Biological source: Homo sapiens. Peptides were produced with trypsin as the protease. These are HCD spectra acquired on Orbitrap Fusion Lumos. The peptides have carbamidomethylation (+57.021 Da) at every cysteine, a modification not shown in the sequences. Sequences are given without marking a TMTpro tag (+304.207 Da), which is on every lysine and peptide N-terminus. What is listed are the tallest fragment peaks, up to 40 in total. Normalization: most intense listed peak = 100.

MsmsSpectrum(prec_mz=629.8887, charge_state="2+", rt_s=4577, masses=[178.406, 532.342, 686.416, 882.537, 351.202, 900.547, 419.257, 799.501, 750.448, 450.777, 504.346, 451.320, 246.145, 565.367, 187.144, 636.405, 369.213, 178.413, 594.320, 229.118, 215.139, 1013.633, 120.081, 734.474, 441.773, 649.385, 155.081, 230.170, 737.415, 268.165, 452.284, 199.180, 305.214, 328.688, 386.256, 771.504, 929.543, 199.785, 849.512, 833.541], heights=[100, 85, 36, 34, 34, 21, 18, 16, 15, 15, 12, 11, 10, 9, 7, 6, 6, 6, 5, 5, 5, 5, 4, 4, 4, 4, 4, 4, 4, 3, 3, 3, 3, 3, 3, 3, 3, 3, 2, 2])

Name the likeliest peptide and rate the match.
NIPGITLLN (99%)

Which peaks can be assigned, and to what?
int. PG 155.081
int. IT-28 187.144
int. IT 215.139
y2-17 229.118
y2 246.145
int. IPG 268.165
whole tag 305.214
int. PGIT 369.213
b1 419.257
a2 504.346
b2 532.342
b4 686.416
a5 771.504
b5 799.501
b6-18 882.537
b6 900.547
b7 1013.633

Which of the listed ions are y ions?
y2.